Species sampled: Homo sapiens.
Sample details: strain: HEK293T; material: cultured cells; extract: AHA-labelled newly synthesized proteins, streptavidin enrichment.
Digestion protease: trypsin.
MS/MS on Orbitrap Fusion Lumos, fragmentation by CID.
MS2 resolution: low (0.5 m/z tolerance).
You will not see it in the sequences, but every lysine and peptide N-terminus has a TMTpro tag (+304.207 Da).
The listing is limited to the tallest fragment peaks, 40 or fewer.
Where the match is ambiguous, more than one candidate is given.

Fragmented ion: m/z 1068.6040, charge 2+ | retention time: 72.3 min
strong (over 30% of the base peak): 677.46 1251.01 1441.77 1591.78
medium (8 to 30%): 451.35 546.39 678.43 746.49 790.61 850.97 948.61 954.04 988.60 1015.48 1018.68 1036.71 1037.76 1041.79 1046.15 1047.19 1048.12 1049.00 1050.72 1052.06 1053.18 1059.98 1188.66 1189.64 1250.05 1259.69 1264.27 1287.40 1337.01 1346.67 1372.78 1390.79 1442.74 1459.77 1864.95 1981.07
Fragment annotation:
451.35  y1
677.46  y3
790.61  y4
948.61  y6
1390.79  y10
746.49  b4
988.60  b6
1188.66  b8
1259.69  b9
1346.67  b10
1459.77  b11
1372.78  y10-H2O
1441.77  b11-H2O
678.43  y3 isotope
1189.64  b8 isotope
Peptide call: VLNDLEAEASLPEK
Chance of being right: 99%
Molecular formula: C82[13C]14H160N18[15N]4O31
Precursor mass error: -1.7 ppm
Explained intensity: 45%
Measured neutral mass: 2135.193 Da